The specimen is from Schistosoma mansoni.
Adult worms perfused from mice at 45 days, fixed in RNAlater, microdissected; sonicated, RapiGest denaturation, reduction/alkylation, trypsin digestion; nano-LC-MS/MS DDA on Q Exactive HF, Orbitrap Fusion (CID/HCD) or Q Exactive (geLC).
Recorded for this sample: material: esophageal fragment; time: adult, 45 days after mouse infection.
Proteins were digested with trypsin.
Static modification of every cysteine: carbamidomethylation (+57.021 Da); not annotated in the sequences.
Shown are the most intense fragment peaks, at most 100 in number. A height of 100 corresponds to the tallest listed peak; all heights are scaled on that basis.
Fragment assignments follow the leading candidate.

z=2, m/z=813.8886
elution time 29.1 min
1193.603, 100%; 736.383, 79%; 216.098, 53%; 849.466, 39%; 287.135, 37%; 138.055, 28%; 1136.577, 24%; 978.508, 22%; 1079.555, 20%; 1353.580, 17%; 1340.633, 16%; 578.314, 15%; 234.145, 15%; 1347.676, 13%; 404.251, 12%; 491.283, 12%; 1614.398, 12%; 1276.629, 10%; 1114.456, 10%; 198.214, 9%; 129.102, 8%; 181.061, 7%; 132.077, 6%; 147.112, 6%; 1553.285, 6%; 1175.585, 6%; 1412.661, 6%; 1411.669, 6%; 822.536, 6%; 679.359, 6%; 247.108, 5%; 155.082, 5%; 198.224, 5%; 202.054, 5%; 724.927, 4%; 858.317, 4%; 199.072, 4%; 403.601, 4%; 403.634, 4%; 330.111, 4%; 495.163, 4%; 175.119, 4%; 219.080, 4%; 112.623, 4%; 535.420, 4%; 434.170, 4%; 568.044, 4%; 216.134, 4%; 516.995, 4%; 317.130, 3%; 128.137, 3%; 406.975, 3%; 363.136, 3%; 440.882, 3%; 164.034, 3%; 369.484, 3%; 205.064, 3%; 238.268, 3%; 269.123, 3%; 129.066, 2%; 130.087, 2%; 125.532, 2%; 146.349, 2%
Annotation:
* 147.112 = y(1) +K
* 234.145 = y(2) +S
* 404.251 = y(4) +GL
* 491.283 = y(5) +S
* 578.314 = y(6) +S
* 679.359 = y(7) +T
* 736.383 = y(8) +G
* 849.466 = y(9) +L
* 978.508 = y(10) +E
* 1079.555 = y(11) +T
* 1136.577 = y(12) +G
* 1193.603 = y(13) +G
* 1340.633 = y(14) +M[Oxidation]
* 1411.669 = y(15) +A
* 216.098 = b(2) +SQ
* 287.135 = b(3) +A
* 434.170 = b(4) +M[Oxidation]
* 129.102 = y(1)-H2O
* 130.087 = y(1)-NH3
* 216.134 = y(2)-H2O
* 1175.585 = y(13)-H2O
* 1276.629 = y(14)-CH4SO
* 1347.676 = y(15)-CH4SO
* 199.072 = b(2)-NH3
* 269.123 = b(3)-H2O
* 205.064 = int. M[Oxidation]G
* 219.080 = int. AM[Oxidation]
* 1412.661 = y(15) isotope
Best match: SQAM[Oxidation]GGTELGTSSGLSK (confidence 99%)
Mods: oxidation on M4
Chemical formula: C64H111N19O28S
Monoisotopic mass: 1625.7567 Da
Precursor mass error: +3.7 ppm
Explained intensity: 73%
Bonds covered: 14 of 16
Protein match: Putative nascent polypeptide associated complex alpha subunit (Nac alpha) (G4VGM8)
Position in protein: 129-145
Neutral mass: 1625.763 Da
Order not shown by the fragments: S1-Q2, G14-L15